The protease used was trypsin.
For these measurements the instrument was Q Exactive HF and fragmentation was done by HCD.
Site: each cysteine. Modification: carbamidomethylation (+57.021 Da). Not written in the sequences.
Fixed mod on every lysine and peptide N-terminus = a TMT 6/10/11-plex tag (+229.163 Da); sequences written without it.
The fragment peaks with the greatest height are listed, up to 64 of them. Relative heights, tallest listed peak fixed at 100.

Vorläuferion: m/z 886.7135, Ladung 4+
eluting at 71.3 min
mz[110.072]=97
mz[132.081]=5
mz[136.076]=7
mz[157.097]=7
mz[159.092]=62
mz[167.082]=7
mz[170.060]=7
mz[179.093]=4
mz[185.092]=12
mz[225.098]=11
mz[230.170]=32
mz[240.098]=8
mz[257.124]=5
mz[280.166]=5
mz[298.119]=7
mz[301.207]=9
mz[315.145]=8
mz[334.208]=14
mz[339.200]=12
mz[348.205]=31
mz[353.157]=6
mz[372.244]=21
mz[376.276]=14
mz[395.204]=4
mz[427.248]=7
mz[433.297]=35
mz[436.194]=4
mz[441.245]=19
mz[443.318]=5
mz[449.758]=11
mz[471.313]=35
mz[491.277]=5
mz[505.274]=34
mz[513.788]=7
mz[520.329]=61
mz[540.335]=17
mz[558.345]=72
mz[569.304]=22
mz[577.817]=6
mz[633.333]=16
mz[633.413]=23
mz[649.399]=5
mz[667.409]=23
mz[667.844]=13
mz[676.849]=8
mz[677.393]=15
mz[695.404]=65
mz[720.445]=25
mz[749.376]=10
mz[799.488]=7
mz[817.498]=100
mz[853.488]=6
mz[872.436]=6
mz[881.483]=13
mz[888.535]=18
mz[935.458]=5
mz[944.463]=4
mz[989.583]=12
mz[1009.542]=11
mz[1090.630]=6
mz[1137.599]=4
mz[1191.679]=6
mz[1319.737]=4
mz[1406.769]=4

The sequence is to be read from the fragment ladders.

The precursor m/z of 886.7135 at charge 4+ translates to a neutral mass of 3542.825 Da.

y-ion ladder, read starting at the C-terminus, from H2O plus a proton (19.018):
y1 376.276: +357.258 = K(+229.16)
y2 433.297: +57.021 = G
y3 520.329: +87.032 = S
y4 633.413: +113.084 = L/I
y5 720.445: +87.032 = S
y6 817.498: +97.053 = P
y7 888.535: +71.037 = A
y8 989.583: +101.048 = T
y9 1090.630: +101.047 = T
y10 1191.679: +101.049 = T
y(n) 1319.737: +128.058 = maybe Q, or A + G; order not shown
y(n) 1406.769: +87.032 = S
How far from the last y ion to MH+? 2137.06 = a stretch of undetermined residues

Stepping through the b ions from the N-terminus, beginning from a proton (1.007):
b1 301.207: +300.200 = A with the terminal +229.16
b2 372.244: +71.037 = A
b3 471.313: +99.069 = V
b4 558.345: +87.032 = S
b5 695.404: +137.059 = H
b6 881.483: +186.079 = W
b7 1009.542: +128.059 = Q
b8 1137.599: +128.057 = Q

Given the precursor mass, the b ion at 1137.599 and the y ion at 1406.769 break bonds that are 1000.47 apart: a stretch of undetermined residues

Together the steps give AAVSHWQQ<1000.47>S<128.058>TTTAPSLSGK, with each open stretch written as its mass. L = Leu or Ile.

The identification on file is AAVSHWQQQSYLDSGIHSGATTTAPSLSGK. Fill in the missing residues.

The gap of 1000.47 is QSYLDSGIH, calculated 1000.461.
The gap of 128.058 is GA, calculated 128.059.
The whole peptide comes to 3542.816 Da, against 3542.825 measured.

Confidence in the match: 99%
Annotation: 110.072 imm. H | 136.076 imm. Y | 157.097 internal PS-CO | 159.092 imm. W | 167.082 internal PS-H2O | 185.092 internal PS | 225.098 internal SH | 230.170 whole tag | 257.124 internal QQ | 301.207 b1 | 315.145 internal WQ | 339.200 b5-H2O++ | 348.205 b5++ | 353.157 internal HSGA | 372.244 b2 | 376.276 y1 | 395.204 internal AVSH | 433.297 y2 | 441.245 b6++ | 443.318 a3 | 471.313 b3 | 505.274 b7++ | 520.329 y3 | 540.335 b4-H2O | 558.345 b4 | 569.304 b8++ | 633.333 b9++ | 633.413 y4 | 667.409 a5 | 667.844 b10-H2O++ | 676.849 b10++ | 677.393 b5-H2O | 695.404 b5 | 720.445 y5 | 749.376 b11-H2O++ | 799.488 y6-H2O | 817.498 y6 | 853.488 a6 | 872.436 b13++ | 881.483 b6 | 888.535 y7 | 935.458 b15-H2O++ | 944.463 b15++ | 989.583 y8 | 1009.542 b7 | 1090.630 y9 | 1137.599 b8 | 1191.679 y10 | 1319.737 y12 | 1406.769 y13